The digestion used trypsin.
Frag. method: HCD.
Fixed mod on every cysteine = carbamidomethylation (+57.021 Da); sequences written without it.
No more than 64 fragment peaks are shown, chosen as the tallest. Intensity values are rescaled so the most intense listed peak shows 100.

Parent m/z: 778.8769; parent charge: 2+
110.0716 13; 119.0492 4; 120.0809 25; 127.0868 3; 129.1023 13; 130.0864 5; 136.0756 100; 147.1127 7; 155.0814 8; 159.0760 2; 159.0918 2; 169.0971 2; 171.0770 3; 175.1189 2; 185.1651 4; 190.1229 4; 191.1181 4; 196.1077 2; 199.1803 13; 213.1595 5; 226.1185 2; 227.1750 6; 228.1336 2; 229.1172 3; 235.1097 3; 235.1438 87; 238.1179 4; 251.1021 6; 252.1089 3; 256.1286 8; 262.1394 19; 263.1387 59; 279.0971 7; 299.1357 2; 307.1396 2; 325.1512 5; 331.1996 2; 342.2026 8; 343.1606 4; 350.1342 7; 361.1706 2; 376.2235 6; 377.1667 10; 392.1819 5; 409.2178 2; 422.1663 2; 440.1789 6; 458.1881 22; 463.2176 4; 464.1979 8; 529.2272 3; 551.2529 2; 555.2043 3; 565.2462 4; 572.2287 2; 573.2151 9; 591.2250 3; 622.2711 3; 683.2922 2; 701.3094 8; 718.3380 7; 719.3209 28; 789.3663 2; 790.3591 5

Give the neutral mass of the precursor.
1555.739 Da, calculated as (m/z − 1.00728) × 2.

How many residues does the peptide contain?
Peptide length = 14 residues.

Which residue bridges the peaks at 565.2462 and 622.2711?
The observed gap, 57.0249, agrees with the residue mass of glycine (G), 57.0215.

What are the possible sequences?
{"YVLLDYAPGTSN(deam)DK": "almost certain"}

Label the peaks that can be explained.
147.1127 is y1, 262.1394 is y2, 377.1667 is y3, 464.1979 is y4, 565.2462 is y5, 622.2711 is y6, 719.3209 is y7, 790.3591 is y8, 263.1387 is b2, 376.2235 is b3, 129.1023 is y1-H2O, 130.0864 is y1-NH3, 701.3094 is y7-H2O, 235.1438 is a2, 127.0868 is internal-PG-CO, 155.0814 is internal-PG, 159.0760 is internal-GT, 169.0971 is internal-AP, 185.1651 is internal-VL-CO, 199.1803 is internal-LL-CO, 213.1595 is internal-VL, 226.1185 is internal-APG, 227.1750 is internal-LL, 229.1172 is internal-LD, 235.1097 is internal-YA, 238.1179 is internal-PGT-H2O, 251.1021 is internal-DY-CO, 256.1286 is internal-PGT, 279.0971 is internal-DY, 342.2026 is internal-LLD, 343.1606 is internal-PGTS, 350.1342 is internal-DYA, 392.1819 is internal-LDY, 458.1881 is internal-PGTSN(deam), 463.2176 is internal-LDYA, 573.2151 is internal-PGTSN(deam)D, 136.0756 is imm Y